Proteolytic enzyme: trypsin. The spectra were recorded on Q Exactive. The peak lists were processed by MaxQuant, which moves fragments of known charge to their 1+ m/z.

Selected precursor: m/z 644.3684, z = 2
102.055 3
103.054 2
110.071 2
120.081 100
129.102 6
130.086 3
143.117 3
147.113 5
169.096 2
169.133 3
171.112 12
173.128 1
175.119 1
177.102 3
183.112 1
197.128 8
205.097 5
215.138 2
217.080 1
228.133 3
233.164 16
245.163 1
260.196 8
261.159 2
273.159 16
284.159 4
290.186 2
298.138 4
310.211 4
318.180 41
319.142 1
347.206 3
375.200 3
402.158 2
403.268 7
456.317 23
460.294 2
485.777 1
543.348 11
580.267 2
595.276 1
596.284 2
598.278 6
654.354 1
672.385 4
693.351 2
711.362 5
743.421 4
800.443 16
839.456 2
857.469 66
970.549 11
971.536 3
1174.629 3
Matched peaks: none
Plausible peptides: unidentified